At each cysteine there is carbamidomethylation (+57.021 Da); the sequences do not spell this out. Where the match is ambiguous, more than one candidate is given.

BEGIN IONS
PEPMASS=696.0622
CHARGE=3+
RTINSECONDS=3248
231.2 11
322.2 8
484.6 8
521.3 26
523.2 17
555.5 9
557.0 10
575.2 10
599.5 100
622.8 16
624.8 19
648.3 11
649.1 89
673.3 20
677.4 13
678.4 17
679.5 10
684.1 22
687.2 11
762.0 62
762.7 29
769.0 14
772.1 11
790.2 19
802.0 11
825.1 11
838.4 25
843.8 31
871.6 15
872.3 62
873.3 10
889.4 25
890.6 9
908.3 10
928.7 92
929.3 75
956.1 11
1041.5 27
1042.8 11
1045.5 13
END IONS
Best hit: TELGYLLVRPM[Oxidation]EIAVIPR (very strong)
Modified residues: oxidation on M11
Calculated monoisotopic mass: 2085.1656 Da
Share of listed intensity explained: 59%
Bonds covered: 9 of 17
Measured neutral mass: 2085.165 Da
Residues whose order the peaks leave open: T1-E2, P10-A14, V15-I16, P17-R18
Ion assignments:
521.3	y9^2+
523.2	b9^2+
599.5	y10^2+
649.1	y11^2+
762.0	y13^2+
790.2	b7
802.0	b14^2+
843.8	y14^2+
872.3	y15^2+
889.4	b8
890.6	b8 M+1
908.3	b16^2+
928.7	y16^2+
1041.5	y9
1045.5	b9

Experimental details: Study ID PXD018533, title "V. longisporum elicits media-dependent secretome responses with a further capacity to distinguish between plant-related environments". Taxon: Verticillium longisporum. Supernatant proteins precipitated with TCA/acetone, separated by 12% SDS-PAGE, lanes cut into ten slices, in-gel trypsin digestion; C18 PepMap nano-LC with LTQ Velos Pro MS/MS; Proteome Discoverer Sequest/Mascot search, spectral counting. Conditions of this sample: strain: Vl43; material: culture supernatant (exoproteome); medium: simulated xylem medium; time: 4 days in test medium after 4 days pre-culture. Proteins were proteolysed with trypsin. Data were collected with CID fragmentation on LTQ Orbitrap Velos. Fragments were measured at unit resolution, so match them within 0.5 m/z.